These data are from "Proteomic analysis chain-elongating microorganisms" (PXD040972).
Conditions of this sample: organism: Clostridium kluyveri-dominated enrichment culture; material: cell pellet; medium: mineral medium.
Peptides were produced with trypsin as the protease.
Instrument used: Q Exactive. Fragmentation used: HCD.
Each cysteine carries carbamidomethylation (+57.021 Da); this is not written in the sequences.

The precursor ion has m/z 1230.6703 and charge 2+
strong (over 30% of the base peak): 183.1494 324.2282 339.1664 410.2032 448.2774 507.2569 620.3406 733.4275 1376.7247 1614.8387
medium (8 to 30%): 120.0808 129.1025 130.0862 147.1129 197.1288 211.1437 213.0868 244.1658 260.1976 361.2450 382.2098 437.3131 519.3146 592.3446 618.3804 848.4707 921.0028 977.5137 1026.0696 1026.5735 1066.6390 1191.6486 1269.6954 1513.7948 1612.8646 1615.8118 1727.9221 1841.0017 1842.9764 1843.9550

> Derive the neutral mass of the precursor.
Neutral mass = 2 × (m/z − 1.00728) = 2459.326 Da.

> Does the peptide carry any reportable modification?
Yes. To report: cyclisation to pyroglutamate on the N-terminus.

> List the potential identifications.
* [Gln->pyro-Glu]-QLNAPILLTHGQTLETEVASTIK (very strong, 99%)

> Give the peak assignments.
- 147.1129: y1+
- 260.1976: y2+
- 361.2450: y3+
- 448.2774: y4+
- 519.3146: y5+
- 618.3804: y6+
- 848.4707: y8+
- 977.5137: y9+
- 1191.6486: y11+
- 1376.7247: y13+
- 1513.7948: y14+
- 1614.8387: y15+
- 1727.9221: y16+
- 1841.0017: y17+
- 921.0028: y17++
- 1026.0696: y19++
- 339.1664: b3+
- 410.2032: b4+
- 507.2569: b5+
- 620.3406: b6+
- 733.4275: b7+
- 1269.6954: b12+
- 1612.8646: b15+
- 1842.9764: b17+
- 129.1025: y1-H2O+
- 130.0862: y1-NH3+
- 197.1288: a2+
- 382.2098: a4+
- 592.3446: a6+
- 183.1494: int PI-CO
- 211.1437: int PI
- 324.2282: int PIL
- 437.3131: int PILL
- 1026.5735: y19++ iso1